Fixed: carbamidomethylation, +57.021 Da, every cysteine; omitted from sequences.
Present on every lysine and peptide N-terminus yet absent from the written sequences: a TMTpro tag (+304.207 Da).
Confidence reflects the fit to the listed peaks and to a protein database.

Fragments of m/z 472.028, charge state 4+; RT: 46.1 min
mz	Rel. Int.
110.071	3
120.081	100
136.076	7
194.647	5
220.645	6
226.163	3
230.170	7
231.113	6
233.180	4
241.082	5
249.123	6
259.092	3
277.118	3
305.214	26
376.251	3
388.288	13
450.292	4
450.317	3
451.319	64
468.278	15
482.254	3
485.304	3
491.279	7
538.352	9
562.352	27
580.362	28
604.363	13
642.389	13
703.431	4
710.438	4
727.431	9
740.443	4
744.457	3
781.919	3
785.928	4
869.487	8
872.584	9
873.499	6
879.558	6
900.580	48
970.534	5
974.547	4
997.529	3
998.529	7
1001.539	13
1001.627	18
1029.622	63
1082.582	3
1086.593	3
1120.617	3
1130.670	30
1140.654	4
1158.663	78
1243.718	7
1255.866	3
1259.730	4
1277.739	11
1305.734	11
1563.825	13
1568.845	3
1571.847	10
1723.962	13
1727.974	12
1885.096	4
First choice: YKEEFEK
Probability: 99%
Formula: C69[13C]21H140N12[15N]6O24; Monoisotopic mass: 1884.0815 Da; Protein: LIM and SH3 domain protein 1 (Lasp1, Q99MZ8); Order not fixed by the main ion series: none
Explained peaks: 451.32 [y1 +K], 226.16 [y1(2+)], 580.36 [y2 +E], 727.43 [y3 +F], 468.28 [b1 +Y], 900.58 [b2 +K], 1029.62 [b3 +E], 1158.66 [b4 +E], 1305.73 [b5 +F], 562.35 [y2-H2O], 1140.65 [b4-H2O], 872.58 [a2], 1001.63 [a3], 1130.67 [a4], 1277.74 [a5], 1885.10 [precursor], 241.08 [internal EE-H2O], 249.12 [internal EF-CO], 259.09 [internal EE], 277.12 [internal EF], 120.08 [immonium F], 136.08 [immonium Y], 305.21 [intact tag]

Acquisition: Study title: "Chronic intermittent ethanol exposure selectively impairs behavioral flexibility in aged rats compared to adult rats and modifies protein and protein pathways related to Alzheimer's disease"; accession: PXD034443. organism=Rattus norvegicus. Sample details: material: hippocampus; time: aged (70 weeks old at start); tmt mix: ethanol gavage and water gavage rats; fraction: 4. Cleaved with trypsin. The spectra were recorded on Q Exactive HF.